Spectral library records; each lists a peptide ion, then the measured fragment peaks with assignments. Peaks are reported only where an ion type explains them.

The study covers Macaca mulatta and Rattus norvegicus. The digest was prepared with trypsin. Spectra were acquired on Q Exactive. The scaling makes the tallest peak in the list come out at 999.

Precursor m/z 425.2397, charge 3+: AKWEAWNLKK
129.1019 999 y1-H2O
130.0858 55 y1-NH3
147.1126 89 y1
159.0911 328 W immonium
200.1387 75 b2
275.2074 48 y2
372.1648 18 internal AWN
387.1654 24 internal WEA
388.2888 28 y3
485.3081 29 y4-NH3
498.2375 20 b4-NH3
502.3347 105 y4
515.2575 30 b4
586.3010 21 b5
688.4113 55 y5
759.4395 84 y6
888.4777 26 y7
Probability correct: 99%

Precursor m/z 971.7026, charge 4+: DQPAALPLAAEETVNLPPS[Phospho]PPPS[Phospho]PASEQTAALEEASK
282.1794 131 internal ALP
305.1806 177 y3
353.2159 480 internal PAAL
362.1087 563 internal PPS[Phospho]
412.1801 163 b4
422.2360 137 internal NLPP
434.2213 240 y4
482.2582 169 internal PLAAE
483.2142 349 b5
563.2628 248 y5
579.2784 120 b6-NH3
596.2998 471 b6
611.2997 229 internal PLAAEE
676.3471 305 y6
747.3837 487 y7
818.4214 334 y8
877.4791 144 b9
896.4366 413 y18-H3PO4^2
919.4695 307 y9
945.4234 270 y18^2
979.9415 144 y19-H3PO4^2
980.4404 189 y19-H3PO4^2 isotope
1047.5299 292 y10
1076.9879 999 y21-H3PO4^2
1125.9757 245 y21^2
1176.5717 165 y11
1263.6042 333 y12
1431.6965 362 y14
1597.7734 297 y16-H3PO4
1791.8668 232 y18-H3PO4
1889.8416 127 y18
Probability correct: 99%